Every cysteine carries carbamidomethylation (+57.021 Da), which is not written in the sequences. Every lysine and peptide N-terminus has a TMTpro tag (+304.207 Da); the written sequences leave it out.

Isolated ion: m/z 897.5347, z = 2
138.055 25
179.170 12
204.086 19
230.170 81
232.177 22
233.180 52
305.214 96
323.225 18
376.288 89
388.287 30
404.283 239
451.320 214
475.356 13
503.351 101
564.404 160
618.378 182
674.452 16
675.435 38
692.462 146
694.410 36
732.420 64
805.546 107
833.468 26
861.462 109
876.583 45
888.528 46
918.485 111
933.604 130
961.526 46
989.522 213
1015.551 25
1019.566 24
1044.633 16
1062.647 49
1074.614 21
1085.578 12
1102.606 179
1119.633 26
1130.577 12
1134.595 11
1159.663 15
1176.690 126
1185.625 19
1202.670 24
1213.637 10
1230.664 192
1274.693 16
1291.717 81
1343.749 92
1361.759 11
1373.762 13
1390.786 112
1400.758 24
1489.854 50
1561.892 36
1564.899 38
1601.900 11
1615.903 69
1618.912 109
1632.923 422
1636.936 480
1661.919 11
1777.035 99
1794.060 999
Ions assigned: 451.320 [y1 +K]; 564.404 [y2 +L]; 692.462 [y3 +Q]; 805.546 [y4 +L]; 876.583 [y5 +A]; 933.604 [y6 +G]; 1062.647 [y7 +E]; 1176.690 [y8 +N]; 1291.717 [y9 +D]; 1390.786 [y10 +V]; 404.283 [b1 +V]; 503.351 [b2 +V]; 618.378 [b3 +D]; 732.420 [b4 +N]; 861.462 [b5 +E]; 918.485 [b6 +G]; 989.522 [b7 +A]; 1102.606 [b8 +L]; 1230.664 [b9 +Q]; 1343.749 [b10 +L]; 674.452 [y3-H2O]; 675.435 [y3-NH3]; 1044.633 [y7-H2O]; 1159.663 [y8-NH3]; 1274.693 [y9-NH3]; 1373.762 [y10-NH3]; 1085.578 [b8-NH3]; 1213.637 [b9-NH3]; 376.288 [a1]; 475.356 [a2]; 833.468 [a5]; 961.526 [a7]; 1074.614 [a8]; 1202.670 [a9]; 888.528 [p-H2O^2]; 1794.060 [p]; 305.214 [intact tag]
Best hit: VVDNEGALQLK
Assignment confidence: 99%
Modified residues: only the fixed ones
Calculated monoisotopic mass: 1793.0544 Da
Precursor error: +0.3 ppm
Bonds covered: 10 of 10

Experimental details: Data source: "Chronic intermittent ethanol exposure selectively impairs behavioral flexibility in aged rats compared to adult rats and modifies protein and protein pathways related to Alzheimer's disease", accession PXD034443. Taxon: Rattus norvegicus. The protease here was trypsin. MS instrument: Q Exactive HF.